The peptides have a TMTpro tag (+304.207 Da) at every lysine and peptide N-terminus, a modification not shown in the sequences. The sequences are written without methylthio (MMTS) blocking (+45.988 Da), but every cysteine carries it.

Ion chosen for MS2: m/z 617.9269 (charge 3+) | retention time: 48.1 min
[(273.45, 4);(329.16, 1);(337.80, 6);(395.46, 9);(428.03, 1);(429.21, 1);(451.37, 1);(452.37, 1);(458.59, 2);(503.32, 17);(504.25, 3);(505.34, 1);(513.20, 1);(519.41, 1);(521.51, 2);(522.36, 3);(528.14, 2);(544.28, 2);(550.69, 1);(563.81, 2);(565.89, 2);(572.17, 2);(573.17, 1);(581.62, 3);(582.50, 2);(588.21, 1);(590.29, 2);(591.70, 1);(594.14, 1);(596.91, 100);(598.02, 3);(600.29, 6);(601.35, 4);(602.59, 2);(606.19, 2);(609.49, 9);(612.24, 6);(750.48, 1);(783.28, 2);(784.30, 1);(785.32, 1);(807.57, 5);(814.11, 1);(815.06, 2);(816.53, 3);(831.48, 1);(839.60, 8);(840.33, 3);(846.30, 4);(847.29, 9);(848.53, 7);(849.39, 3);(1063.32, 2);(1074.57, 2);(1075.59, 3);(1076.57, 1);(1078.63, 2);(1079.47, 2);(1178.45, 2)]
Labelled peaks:
- y5²⁺, 337.80
- y6²⁺, 395.46
- y8²⁺, 503.32
- b4, 847.29
- b6, 1063.32
- b11²⁺, 839.60
- precursor-H2O³⁺, 612.24
Rank 1: CM[Oxidation]MDTDDEVRDR
How sure: more likely than not, 80%
Competing matches: CMM[Oxidation]DTDDEVRDR (less likely, 15%)
Too few site-determining ions to place the modification firmly.
Taxon: Homo sapiens
Observed mass: 1850.759 Da

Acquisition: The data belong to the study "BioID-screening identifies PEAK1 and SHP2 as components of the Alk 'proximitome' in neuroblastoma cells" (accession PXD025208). Sample organism: Homo sapiens. Sample details: strain: neuroblastoma cell line expressing inducible ALK-BirA*; material: cells; extract: streptavidin pull-down of biotinylated proteins. Proteins were subjected to digestion with trypsin. Acquisition: CID on Orbitrap Fusion Lumos. Expect fragment mass errors of up to 0.5 m/z.